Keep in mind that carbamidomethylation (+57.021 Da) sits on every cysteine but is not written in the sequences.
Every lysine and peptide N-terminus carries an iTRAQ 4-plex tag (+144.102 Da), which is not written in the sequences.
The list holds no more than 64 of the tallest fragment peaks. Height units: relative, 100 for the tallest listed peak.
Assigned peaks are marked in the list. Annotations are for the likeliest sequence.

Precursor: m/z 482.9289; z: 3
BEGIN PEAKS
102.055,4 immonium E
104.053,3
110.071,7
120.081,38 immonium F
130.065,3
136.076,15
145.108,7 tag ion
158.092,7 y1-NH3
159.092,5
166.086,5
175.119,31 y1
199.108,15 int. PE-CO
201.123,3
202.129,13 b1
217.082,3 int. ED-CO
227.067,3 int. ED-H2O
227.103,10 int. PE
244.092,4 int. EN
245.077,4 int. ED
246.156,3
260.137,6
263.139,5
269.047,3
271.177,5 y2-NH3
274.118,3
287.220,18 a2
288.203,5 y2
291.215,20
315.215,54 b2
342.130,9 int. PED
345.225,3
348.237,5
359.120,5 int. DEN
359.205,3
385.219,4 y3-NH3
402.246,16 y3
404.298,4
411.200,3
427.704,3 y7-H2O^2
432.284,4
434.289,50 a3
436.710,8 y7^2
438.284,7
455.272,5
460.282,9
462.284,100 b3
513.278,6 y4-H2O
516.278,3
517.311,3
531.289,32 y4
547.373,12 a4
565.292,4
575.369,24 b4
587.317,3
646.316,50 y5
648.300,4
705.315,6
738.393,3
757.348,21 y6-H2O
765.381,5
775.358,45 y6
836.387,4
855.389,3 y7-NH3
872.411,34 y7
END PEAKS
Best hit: GLFLPEDENLR
Match confidence: 99%
Alternative assignments: none
Chemical formula: C62[13C]3H103N16[15N]O20 | Monoisotopic mass: 1445.7636 Da | Precursor error: +0.9 ppm | Intensity explained: 80% | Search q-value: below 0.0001 | Organism: Mus musculus | Neutral mass: 1445.765 Da

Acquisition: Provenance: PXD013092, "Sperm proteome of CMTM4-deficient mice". The specimen is from Mus musculus. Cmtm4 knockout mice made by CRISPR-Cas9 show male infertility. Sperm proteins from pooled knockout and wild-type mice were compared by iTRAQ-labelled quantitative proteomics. Experimental condition: material: sperm; itraq mix: Cmtm4 knockout and wild type. The digest was prepared with trypsin. Mass spectrometer: Q Exactive.